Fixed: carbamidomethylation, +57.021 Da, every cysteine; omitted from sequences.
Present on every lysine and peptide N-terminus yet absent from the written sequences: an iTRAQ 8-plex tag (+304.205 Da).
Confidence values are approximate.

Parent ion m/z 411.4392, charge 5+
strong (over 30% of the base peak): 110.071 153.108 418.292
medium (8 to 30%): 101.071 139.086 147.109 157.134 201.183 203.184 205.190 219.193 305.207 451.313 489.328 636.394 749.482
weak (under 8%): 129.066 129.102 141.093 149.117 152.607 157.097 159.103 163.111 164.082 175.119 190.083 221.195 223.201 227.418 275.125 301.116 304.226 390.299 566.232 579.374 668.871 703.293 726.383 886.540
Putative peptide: LAIDGQQHHLGGAK
ID confidence: 0.99
PTMs: only the fixed ones | Elemental formula: C76[13C]14H149N27[15N]2O25 | Error: -4.6 ppm | Bonds covered: 9 of 13 | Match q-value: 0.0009 | Neutral mass: 2052.160 Da
Ions assigned:
- imm(Q), 101.071
- imm(H), 110.071
- a1, 390.299
- b1, 418.292
- y1, 451.313
- b2, 489.328
- y3, 579.374
- y4, 636.394
- y10++, 668.871
- y11++, 726.383
- y5, 749.482
- y6, 886.540

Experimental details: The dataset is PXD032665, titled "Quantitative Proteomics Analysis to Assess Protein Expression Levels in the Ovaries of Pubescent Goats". The biological material was derived from Capra hircus. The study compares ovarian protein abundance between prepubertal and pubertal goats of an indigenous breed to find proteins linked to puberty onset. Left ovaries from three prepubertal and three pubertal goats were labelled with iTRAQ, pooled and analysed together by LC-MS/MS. Recorded for this sample: strain: Anhui white goat; material: ovary; itraq mix: prepubertal and pubertal ovaries. The digesting enzyme was trypsin. Instrument: Q Exactive HF.